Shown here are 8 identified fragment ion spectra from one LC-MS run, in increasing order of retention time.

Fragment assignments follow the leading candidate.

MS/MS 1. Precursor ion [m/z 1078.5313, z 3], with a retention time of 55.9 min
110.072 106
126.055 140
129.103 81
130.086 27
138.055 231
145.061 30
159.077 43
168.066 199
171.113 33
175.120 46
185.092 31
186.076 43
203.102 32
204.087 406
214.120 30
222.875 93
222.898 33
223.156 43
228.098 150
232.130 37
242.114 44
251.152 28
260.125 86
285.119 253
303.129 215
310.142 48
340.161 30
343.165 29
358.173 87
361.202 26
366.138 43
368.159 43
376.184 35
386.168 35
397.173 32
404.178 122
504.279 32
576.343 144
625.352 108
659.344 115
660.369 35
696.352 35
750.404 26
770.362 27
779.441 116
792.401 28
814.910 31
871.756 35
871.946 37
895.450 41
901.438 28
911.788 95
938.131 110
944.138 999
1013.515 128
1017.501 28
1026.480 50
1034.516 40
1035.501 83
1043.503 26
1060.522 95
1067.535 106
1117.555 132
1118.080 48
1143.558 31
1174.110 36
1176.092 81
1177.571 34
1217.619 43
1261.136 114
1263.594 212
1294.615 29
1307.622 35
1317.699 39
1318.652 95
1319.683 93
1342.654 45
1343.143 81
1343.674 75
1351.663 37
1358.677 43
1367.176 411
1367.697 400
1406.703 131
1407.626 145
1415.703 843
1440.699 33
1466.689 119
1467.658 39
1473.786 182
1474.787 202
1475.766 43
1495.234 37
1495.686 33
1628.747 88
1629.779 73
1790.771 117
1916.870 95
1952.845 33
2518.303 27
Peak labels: y5 = 504.279, y7 = 779.441, y14(2+) = 814.910, y17(2+) = 1017.501, y19(2+) = 1117.555, y20(2+) = 1174.110, y21(2+) = 1217.619, y22(2+) = 1261.136, y23(2+) = 1318.652, y24(2+) = 1367.176, y25(2+) = 1415.703, b1 = 145.061, b3 = 303.129, b4 = 404.178, y1-H2O = 129.103, y1-NH3 = 130.086, y25-H2O(2+) = 1406.703, b2-H2O = 228.098, b3-H2O = 285.119, b4-H2O = 386.168, a4 = 376.184, internal TGT-H2O = 242.114, internal TGT = 260.125, internal PPD = 310.142, internal SQAA = 358.173, internal PPDS = 397.173, Imm-H = 110.072
Potential peptides:
1. (+43.01)-TTGTPPDSSLVTYELHSRPEQDKFSQAAK 90%
Mods: carbamylation on the N-terminus
Precursor mass error: +2.6 ppm
Observed mass: 3232.572 Da

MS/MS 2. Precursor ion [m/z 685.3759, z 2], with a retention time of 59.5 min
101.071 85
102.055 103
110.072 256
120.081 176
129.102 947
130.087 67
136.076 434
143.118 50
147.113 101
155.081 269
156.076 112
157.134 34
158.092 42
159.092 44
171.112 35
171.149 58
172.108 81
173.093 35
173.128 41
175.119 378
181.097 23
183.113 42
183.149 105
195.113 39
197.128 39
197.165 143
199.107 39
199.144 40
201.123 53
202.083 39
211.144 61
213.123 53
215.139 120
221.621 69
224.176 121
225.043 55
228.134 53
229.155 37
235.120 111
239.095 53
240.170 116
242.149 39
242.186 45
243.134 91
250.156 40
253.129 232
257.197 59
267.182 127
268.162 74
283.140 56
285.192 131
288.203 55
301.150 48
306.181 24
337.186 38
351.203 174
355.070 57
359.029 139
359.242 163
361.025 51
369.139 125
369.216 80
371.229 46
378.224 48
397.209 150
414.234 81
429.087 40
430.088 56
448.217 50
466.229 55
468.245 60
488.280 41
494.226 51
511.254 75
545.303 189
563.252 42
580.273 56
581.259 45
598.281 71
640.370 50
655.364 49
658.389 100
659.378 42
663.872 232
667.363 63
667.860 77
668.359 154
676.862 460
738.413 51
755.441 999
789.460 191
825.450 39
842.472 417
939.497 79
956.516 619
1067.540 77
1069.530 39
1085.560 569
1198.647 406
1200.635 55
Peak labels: y1 = 175.119, y2 = 288.203, y3 = 359.242, y4 = 488.280, y5 = 545.303, y6 = 658.389, y7 = 755.441, y7(2+) = 378.224, y8 = 842.472, y9 = 956.516, y10 = 1085.560, y11 = 1198.647, b1 = 172.108, b2 = 285.192, b3 = 414.234, b7 = 825.450, y1-NH3 = 158.092, y7-NH3 = 738.413, y7-H2O(2+) = 369.216, y9-NH3 = 939.497, y10-H2O = 1067.540, b2-H2O = 267.182, b2-NH3 = 268.162, b3-NH3 = 397.209, b4-NH3 = 511.254, b5-NH3 = 598.281, a2 = 257.197, precursor-NH3(2+) = 676.862, internal LG-CO = 143.118, internal LG = 171.112, internal PL-CO = 183.149, internal NS = 202.083, internal PL = 211.144, internal LE-CO = 215.139, internal LE = 243.134, internal PLGEA = 468.245, Imm-E = 102.055
Potential peptides:
1. (+43.01)-KLENSPLGEALR 99%
Mods: carbamylation on the N-terminus
Precursor mass error: +0.8 ppm
Observed mass: 1368.737 Da

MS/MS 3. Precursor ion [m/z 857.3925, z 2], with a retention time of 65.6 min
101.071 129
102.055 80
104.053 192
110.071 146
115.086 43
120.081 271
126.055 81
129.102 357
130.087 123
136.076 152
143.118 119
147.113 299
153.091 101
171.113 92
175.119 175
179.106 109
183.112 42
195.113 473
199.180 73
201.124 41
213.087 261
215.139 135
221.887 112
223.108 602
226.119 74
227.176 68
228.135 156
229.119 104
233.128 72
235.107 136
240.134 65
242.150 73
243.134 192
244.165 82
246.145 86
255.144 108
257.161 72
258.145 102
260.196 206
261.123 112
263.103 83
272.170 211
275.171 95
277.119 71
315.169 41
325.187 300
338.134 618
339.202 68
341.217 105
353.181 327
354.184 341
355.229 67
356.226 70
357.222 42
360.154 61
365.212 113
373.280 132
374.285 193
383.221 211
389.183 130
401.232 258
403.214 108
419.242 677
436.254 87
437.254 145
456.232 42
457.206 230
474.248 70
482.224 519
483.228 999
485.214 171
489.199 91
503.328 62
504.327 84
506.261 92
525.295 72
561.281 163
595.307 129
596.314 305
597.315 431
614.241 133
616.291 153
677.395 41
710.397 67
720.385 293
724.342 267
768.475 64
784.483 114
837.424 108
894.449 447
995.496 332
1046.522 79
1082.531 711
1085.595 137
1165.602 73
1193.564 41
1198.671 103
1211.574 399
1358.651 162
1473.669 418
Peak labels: y1 = 175.119, y2 = 272.170, y3 = 403.214, y4 = 474.248, y5 = 561.281, y6 = 724.342, y7 = 837.424, y8 = 894.449, y9 = 995.496, y10 = 1082.531, y11 = 1211.574, y12 = 1358.651, y13 = 1473.669, y2-NH3 = 255.144, y11-H2O = 1193.564, b2-H2O = 223.108, b3-H2O = 338.134, b5-H2O = 614.241, internal PDF = 360.154, internal PDFE = 489.199, Imm-E = 102.055, Imm-M = 104.053, Imm-F = 120.081, Imm-Y = 136.076
Potential peptides:
1. (+42.01)-TPDFESTGLYSAMPR 99%
Mods: acetylation on the N-terminus
Precursor mass error: -0.7 ppm
Observed mass: 1712.770 Da

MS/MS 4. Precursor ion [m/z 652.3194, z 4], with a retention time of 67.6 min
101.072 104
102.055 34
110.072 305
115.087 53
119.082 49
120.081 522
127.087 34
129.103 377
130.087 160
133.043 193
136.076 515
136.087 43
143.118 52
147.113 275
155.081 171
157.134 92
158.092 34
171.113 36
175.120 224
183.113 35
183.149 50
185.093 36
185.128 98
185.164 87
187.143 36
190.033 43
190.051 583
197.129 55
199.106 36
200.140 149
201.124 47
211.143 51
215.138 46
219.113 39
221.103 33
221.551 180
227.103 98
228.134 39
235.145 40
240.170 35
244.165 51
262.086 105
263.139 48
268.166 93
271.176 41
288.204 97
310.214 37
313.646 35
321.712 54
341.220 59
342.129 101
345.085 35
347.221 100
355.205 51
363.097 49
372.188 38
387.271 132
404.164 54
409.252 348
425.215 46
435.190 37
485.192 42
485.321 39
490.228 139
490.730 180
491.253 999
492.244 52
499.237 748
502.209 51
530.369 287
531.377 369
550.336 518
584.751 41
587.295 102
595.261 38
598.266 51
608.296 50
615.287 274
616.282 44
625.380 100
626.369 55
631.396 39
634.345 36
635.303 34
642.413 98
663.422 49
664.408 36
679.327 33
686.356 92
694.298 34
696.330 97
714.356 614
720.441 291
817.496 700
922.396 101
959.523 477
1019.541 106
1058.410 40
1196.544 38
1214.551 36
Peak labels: y1 = 175.120, y2 = 288.204, y3 = 387.271, y4 = 550.336, y5 = 663.422, y6 = 720.441, y7 = 817.496, y7(2+) = 409.252, y9 = 1019.541, b4 = 502.209, b5 = 615.287, b6 = 714.356, y1-NH3 = 158.092, y2-NH3 = 271.176, b5-NH3 = 598.266, b11-NH3 = 1196.544, a5 = 587.295, internal PGI = 268.166, internal LVP = 310.214, internal PED = 342.129, internal C(+57.02)SD-H2O = 345.085, internal C(+57.02)SD = 363.097, Imm-E = 102.055, Imm-H = 110.072, Imm-C(cam) = 133.043, Imm-Y = 136.076
Potential peptides:
1. YNSHLVPEDGTLTC(+57.02)SDPGIYVLR 99%
Mods: carbamidomethylation on C14
Precursor mass error: +0.1 ppm
Observed mass: 2605.248 Da

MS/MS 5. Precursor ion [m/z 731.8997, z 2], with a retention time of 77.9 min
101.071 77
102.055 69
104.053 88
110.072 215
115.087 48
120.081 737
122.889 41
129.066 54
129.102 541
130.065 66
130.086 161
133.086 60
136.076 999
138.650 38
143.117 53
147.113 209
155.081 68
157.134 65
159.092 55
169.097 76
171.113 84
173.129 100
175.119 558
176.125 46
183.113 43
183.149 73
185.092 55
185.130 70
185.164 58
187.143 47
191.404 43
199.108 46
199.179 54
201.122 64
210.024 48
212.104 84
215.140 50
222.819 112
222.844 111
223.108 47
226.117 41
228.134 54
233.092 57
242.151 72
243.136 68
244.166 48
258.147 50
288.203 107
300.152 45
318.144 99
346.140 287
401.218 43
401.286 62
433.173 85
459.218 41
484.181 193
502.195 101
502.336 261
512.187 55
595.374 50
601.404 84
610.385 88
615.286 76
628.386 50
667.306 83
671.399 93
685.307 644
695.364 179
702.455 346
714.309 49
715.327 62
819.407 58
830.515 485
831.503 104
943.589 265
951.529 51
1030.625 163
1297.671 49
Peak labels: y1 = 175.119, y2 = 288.203, y3 = 401.286, y4 = 502.336, y5 = 601.404, y6 = 702.455, y7 = 830.515, y8 = 943.589, y9 = 1030.625, b3 = 346.140, b4 = 433.173, b5-H2O = 502.195, a2 = 155.081, a3 = 318.144, Imm-Q = 101.071, Imm-Y = 136.076, y1 isotope = 176.125
Potential peptides:
1. (-17.03)-QAYSSLQTVTLLR 99%
Mods: cyclisation to pyroglutamate on the N-terminus
Precursor mass error: +1.4 ppm
Observed mass: 1461.785 Da

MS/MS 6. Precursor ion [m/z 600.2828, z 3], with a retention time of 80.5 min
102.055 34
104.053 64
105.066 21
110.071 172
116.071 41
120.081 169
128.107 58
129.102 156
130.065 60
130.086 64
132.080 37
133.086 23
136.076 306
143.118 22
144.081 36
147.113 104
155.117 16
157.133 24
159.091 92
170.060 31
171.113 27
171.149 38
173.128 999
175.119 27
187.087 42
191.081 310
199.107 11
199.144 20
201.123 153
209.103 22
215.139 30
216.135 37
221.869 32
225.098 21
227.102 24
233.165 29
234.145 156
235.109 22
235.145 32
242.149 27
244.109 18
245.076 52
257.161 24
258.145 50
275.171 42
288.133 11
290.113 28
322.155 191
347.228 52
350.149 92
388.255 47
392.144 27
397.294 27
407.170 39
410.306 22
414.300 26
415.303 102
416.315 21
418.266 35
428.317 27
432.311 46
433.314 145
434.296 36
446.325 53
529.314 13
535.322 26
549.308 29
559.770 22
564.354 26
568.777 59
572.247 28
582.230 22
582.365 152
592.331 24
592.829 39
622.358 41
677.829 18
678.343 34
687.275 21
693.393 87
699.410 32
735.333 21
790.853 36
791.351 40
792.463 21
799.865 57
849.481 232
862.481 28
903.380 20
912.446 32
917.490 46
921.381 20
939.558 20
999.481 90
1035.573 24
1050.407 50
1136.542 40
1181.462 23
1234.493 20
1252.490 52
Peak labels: y1 = 147.113, y2 = 234.145, y3 = 347.228, y4 = 418.266, y5 = 549.308, y6 = 678.343, y8 = 912.446, y9 = 999.481, y10 = 1136.542, y10(2+) = 568.777, y12(2+) = 677.829, y13(2+) = 735.333, y14(2+) = 799.865, b2 = 201.123, y1-H2O = 129.102, y1-NH3 = 130.086, y2-H2O = 216.135, y10-H2O(2+) = 559.770, y14-H2O(2+) = 790.853, y14-NH3(2+) = 791.351, a2 = 173.128, internal EDF = 392.144, Imm-E = 102.055, Imm-M = 104.053, Imm-H = 110.071, Imm-F = 120.081
Potential peptides:
1. SIEDFAHSSFQ(+0.98)MALSK 99%
Mods: deamidation on Q11
Precursor mass error: +1.2 ppm
Observed mass: 1797.827 Da

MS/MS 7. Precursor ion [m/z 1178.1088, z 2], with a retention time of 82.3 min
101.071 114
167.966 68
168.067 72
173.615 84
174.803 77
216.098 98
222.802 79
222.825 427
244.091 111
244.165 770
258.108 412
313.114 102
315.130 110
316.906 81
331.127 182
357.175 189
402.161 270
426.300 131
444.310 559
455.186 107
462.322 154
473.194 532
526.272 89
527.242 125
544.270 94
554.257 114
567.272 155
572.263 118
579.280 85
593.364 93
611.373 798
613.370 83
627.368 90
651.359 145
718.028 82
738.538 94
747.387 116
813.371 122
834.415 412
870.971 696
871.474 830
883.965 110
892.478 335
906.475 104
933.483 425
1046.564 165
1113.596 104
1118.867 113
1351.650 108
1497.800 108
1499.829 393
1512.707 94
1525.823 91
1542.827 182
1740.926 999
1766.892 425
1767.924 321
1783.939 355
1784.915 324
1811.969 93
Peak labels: y2 = 244.165, y7 = 747.387, y8 = 834.415, y9 = 933.483, y10 = 1046.564, y14 = 1499.829, y17 = 1740.926, y17(2+) = 870.971, y18 = 1811.969, y18(2+) = 906.475, b4 = 473.194, b4-H2O = 455.186, internal DAA = 258.108, internal QDA = 315.130, internal SQDA = 402.161, internal PGSPLD = 567.272, Imm-Q = 101.071, y17(2+) isotope = 871.474
Potential peptides:
1. (+43.01)-VSQDAAPGSPLDKLVSSTSDLPK 90%
Mods: carbamylation on the N-terminus
Precursor mass error: +2.8 ppm
Observed mass: 2354.203 Da

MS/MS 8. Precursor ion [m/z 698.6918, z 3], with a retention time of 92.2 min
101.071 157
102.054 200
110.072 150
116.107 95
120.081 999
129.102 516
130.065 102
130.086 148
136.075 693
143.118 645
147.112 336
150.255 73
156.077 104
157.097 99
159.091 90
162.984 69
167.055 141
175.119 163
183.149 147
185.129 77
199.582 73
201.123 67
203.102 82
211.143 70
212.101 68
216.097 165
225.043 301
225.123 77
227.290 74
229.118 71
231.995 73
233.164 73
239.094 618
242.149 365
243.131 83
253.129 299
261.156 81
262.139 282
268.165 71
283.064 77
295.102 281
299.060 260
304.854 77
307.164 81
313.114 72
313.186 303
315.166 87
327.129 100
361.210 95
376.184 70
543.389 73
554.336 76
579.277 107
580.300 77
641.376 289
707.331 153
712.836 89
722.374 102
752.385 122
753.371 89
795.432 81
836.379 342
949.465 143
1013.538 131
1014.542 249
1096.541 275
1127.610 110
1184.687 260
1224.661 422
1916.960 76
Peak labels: y1 = 147.112, y2 = 262.139, y3 = 361.210, y5 = 579.277, y6 = 707.331, y7 = 836.379, y8 = 949.465, y9 = 1096.541, b2 = 242.149, b3 = 313.186, b5 = 554.336, y1-H2O = 129.102, y1-NH3 = 130.086, b2-NH3 = 225.123, b7-NH3 = 752.385, internal SQV = 315.166, internal VEF = 376.184, Imm-Q = 101.071, Imm-E = 102.054, Imm-F = 120.081
Potential peptides:
1. LQALQSQVEFLEQSMVDK selected as M+1 90%
Mods: none
Observed mass: 2093.054 Da (M+1 peak)

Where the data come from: The biological material was derived from Homo sapiens. Experimental condition: material: liver tissue; method: LC-MS/MS, Q Exactive HF. Enzyme: trypsin. Fragmentation was carried out by HCD.